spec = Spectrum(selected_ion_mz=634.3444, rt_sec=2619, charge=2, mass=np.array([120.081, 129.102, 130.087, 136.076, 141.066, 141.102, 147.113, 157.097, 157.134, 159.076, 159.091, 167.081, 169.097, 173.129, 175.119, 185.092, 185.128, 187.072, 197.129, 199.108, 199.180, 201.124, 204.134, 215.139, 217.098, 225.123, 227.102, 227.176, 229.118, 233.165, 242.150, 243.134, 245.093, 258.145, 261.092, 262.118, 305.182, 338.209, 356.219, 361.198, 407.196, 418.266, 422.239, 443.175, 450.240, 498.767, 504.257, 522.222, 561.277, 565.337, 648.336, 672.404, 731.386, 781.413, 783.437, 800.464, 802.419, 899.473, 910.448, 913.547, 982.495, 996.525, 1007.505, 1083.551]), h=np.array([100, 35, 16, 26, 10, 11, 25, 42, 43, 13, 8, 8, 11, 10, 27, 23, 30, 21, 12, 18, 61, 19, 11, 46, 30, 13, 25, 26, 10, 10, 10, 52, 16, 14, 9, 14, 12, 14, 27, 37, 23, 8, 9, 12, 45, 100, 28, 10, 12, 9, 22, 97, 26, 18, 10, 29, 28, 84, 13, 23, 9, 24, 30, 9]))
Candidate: ALSPPAGLAEWR
Confidence in the match: 99%
Modified residues: none | Chemical formula: C58H90N16O16 | Intensity explained: 30% | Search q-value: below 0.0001 | Protein's organism: Mus musculus | Precursor neutral mass: 1266.674 Da | Order taken from the database: A1-L2, G7-L8, A9-E10
Marked peaks: 498.767 y9²⁺, 899.473 y8, 450.240 y8²⁺, 157.134 a2, 361.198 y2, 185.128 b2, 802.419 y7, 175.119 y1, 731.386 y6, 996.525 y9, 561.277 y4, 242.150 int(AGL), 1083.551 y10, 159.091 imm(W)

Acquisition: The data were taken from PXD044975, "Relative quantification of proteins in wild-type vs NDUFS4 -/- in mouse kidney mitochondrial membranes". The origin of the sample is Mus musculus. Digest: trypsin. The mass spectrometer used was Q Exactive HF, with HCD as the fragmentation method.